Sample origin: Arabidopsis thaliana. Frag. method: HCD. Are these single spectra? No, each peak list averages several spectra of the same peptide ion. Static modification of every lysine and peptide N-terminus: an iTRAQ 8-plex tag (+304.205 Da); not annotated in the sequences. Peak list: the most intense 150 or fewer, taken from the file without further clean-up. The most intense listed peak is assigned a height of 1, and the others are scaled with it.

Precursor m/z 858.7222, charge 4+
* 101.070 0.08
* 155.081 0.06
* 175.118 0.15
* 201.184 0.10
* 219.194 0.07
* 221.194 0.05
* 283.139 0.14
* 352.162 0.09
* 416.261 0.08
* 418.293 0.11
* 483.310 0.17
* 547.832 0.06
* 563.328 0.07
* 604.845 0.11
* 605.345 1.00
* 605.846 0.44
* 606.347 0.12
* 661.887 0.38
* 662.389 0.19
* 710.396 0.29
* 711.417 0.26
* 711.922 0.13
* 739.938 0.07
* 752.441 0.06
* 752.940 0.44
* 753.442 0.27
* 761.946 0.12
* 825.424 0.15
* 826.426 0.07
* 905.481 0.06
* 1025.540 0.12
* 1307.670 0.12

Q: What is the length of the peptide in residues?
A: It contains 25 residues.

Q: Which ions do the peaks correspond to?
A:
| m/z | ion |
|---|---|
| 175.118 | y1 +R |
| 416.261 | y4 +GAL |
| 563.328 | y5 +F |
| 710.396 | y6 +F |
| 825.424 | y7 +D |
| 1025.540 | y9 +SI |
| 1307.670 | y12 +PGQ |
| 418.293 | b1 +I |
| 483.310 | b3++ +KD |
| 547.832 | b4++ +E |
| 605.345 | b5++ +D |
| 661.887 | b6++ +I |
| 711.417 | b7++ +V |
| 761.946 | b8++ +T |
| 752.940 | b8-H2O++ |
| 155.081 | int PG |
| 283.139 | int PGQ |
| 352.162 | int FFG |
| 101.070 | imm Q |
| 605.846 | b5++ 13C |
| 606.347 | b5++ 13C2 |
| 662.389 | b6++ 13C |
| 711.922 | b7++ 13C |
| 753.442 | b8-H2O++ 13C |
| 826.426 | y7 13C |

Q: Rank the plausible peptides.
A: IKDEDIVTLVDQFPGQSIDFFGALR
P(correct): 99%

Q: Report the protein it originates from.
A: Ribulose bisphosphate carboxylase/oxygenase activase, chloroplastic (RCA, P10896), residues 325 to 349.

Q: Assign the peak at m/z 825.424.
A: The peak at m/z 825.424 belongs to y7, i.e. the last 7 residues (DFFGALR), charge 1+.

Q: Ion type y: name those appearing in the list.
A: y1, y4, y5, y6, y7, y9 and y12.

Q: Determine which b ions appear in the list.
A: b1, b3, b4, b5, b6, b7 and b8.